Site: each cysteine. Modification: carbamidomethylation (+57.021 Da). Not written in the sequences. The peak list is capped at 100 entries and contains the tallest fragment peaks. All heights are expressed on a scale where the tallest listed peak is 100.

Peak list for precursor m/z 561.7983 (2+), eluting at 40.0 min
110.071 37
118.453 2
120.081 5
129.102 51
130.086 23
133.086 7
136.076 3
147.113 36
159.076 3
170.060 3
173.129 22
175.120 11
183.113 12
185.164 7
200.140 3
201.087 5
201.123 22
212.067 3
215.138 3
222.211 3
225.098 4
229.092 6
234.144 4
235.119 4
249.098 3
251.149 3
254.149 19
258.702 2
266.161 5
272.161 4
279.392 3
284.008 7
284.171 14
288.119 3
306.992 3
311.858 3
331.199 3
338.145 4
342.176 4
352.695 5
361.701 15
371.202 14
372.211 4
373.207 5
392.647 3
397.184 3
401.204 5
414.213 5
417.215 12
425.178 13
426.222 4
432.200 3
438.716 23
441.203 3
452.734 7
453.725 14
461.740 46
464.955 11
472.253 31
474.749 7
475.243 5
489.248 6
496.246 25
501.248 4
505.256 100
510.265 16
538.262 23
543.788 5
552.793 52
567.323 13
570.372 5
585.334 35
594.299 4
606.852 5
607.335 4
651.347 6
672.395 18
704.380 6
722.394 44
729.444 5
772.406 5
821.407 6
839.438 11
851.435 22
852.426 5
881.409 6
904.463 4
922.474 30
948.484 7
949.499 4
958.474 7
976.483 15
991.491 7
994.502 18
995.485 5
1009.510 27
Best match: ISAEHLTSHK - 0.99
Modifications: none
Elemental formula: C48H79N15O16
Theoretical neutral mass: 1121.5829 Da
Bond coverage: 9 of 9
Neutral mass: 1121.582 Da
Order not shown by the fragments: none
Marked peaks: 505.256 y9^2; 552.793 precursor-H2O^2; 129.102 y1-H2O; 461.740 y8^2; 722.394 y6; 110.071 imm H; 147.113 y1; 585.334 y5; 472.253 y4; 922.474 y8; 1009.510 y9; 496.246 y9-H2O^2; 130.086 y1-NH3; 538.262 b5; 201.123 b2; 851.435 y7; 173.129 a2; 254.149 b3-H2O; 510.265 a5; 976.483 b9; 361.701 y6^2; 371.202 y3; 284.171 y2; 567.323 y5-H2O; 425.178 internal SAEH; 417.215 y7-H2O^2; 183.113 b2-H2O; 948.484 a9; 958.474 b9-H2O; 452.734 y8-H2O^2; 991.491 y9-H2O; 651.347 b6; 821.407 b8-H2O; 704.380 y6-H2O; 352.695 y6-H2O^2; 373.207 a4; 201.087 internal AE; 266.161 y2-H2O; 401.204 b4; 338.145 internal AEH; 225.098 internal SH; 272.161 b3; 904.463 y8-H2O; 426.222 y7^2; 288.119 internal SAE; 251.149 internal HL; 215.138 internal LT; 159.076 internal SA

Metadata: The biological material was derived from Homo sapiens. The peptide ions were fragmented by HCD.